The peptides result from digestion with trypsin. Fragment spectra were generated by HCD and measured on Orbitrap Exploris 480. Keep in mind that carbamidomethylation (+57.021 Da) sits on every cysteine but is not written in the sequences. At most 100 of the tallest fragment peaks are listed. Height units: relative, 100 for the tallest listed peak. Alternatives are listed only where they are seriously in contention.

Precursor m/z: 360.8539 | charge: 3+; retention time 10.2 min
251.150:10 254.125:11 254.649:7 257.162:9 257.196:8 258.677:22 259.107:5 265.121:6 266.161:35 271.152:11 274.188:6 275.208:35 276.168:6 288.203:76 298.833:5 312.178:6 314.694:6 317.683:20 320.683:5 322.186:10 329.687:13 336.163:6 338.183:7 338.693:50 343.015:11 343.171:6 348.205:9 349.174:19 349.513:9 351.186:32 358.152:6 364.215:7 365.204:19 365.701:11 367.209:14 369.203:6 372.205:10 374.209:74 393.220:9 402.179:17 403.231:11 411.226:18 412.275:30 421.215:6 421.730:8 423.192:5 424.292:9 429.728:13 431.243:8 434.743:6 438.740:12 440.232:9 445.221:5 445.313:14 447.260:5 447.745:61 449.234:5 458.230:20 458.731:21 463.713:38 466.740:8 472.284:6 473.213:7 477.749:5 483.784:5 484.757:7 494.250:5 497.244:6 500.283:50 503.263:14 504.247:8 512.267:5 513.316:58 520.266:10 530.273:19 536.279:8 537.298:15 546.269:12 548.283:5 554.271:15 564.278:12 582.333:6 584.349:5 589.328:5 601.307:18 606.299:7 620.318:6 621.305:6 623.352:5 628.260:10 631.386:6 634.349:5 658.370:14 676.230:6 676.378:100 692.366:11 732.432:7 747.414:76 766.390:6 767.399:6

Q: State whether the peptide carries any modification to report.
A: No, none.

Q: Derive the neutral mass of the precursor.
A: Applying (m/z − 1.00728) × 3 yields 1079.540 Da.

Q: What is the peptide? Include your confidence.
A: GEFAYTHKK
Est. probability: 99%

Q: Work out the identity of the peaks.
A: 676.378 = y(5) | 747.414 = y(6) | 374.209 = y(6)^2+ | 447.745 = y(7)^2+ | 513.316 = y(4) | 338.693 = y(5)^2+ | 275.208 = y(2) | 530.273 = int(YTHK) | 365.204 = y(6)-18^2+ | 402.179 = int(YTH) | 367.209 = int(THK) | 658.370 = y(5)-18 | 503.263 = y(8)-18^2+ | 329.687 = y(5)-18^2+ | 438.740 = y(7)-18^2+ | 365.701 = y(6)-17^2+ | 257.162 = y(4)^2+ | 257.196 = y(2)-18 | 473.213 = int(AYTH) | 298.833 = y(7)^3+ | 512.267 = y(8)^2+